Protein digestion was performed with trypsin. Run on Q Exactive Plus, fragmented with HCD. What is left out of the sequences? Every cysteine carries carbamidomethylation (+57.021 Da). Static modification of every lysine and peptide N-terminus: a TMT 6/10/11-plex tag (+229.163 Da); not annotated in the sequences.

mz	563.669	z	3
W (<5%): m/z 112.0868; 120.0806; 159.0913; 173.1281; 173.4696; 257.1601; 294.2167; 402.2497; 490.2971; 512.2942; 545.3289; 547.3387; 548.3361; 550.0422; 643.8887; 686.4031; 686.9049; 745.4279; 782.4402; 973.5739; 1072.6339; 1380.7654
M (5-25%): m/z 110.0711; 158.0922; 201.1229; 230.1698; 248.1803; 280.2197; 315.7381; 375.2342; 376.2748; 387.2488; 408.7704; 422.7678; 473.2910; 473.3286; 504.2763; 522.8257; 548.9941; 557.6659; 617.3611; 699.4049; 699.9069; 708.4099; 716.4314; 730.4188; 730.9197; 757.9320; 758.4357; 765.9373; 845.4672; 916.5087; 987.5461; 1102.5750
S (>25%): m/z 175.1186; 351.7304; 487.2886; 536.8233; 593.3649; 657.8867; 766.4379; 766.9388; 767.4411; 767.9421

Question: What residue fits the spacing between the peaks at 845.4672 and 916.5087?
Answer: The step is 71.0415; alanine (A) has residue mass 71.0371 and matches it.

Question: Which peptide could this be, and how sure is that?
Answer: KDAAEVLETVR 99%

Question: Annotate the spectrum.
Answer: 175.1186 y1 | 375.2342 y3 | 504.2763 y4 | 617.3611 y5 | 716.4314 y6 | 845.4672 y7 | 916.5087 y8 | 987.5461 y9 | 1102.5750 y10 | 294.2167 b1++ | 351.7304 b2++ | 387.2488 b3++ | 422.7678 b4++ | 973.5739 b5 | 487.2886 b5++ | 1072.6339 b6 | 536.8233 b6++ | 593.3649 b7++ | 657.8867 b8++ | 708.4099 b9++ | 158.0922 y1-NH3 | 257.1601 y2-NH3 | 699.4049 y6-NH3 | 557.6659 parent-H2O+++ | 173.1281 internal TV-CO | 201.1229 internal TV | 112.0868 R-NH3 immonium | 230.1698 cleaved tag

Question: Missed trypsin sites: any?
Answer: Yes; the enzyme missed 1, after K1.